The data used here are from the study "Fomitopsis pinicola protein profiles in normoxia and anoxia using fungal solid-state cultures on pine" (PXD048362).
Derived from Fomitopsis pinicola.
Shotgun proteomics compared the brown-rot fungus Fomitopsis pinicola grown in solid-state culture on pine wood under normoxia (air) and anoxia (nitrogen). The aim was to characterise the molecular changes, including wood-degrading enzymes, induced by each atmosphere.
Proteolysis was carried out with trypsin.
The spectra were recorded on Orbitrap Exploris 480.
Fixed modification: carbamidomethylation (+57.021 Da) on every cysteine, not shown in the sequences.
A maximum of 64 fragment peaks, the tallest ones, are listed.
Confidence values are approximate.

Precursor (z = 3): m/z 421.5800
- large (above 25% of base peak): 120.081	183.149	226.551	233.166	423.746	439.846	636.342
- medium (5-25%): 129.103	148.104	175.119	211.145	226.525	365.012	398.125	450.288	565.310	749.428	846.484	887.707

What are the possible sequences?
* FLGVPLADFKR (99%)

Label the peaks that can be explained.
mz,ion
120.081,Imm-F
423.746,y7++
636.342,y5
233.166,a2
183.149,int. PL-CO
749.428,y6
846.484,y7
175.119,y1
450.288,y3
211.145,int. PL
565.310,y4

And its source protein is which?
Myosin 5 (FOMPIDRAFT_100965, S8DW45, Fomitopsis schrenkii), residues 382 to 392.

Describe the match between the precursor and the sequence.
Theoretical m/z 421.5800; mass error -0.1 ppm.

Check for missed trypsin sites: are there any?
The count is 1, after K10.

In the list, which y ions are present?
y1, y3, y4, y5, y6 and y7.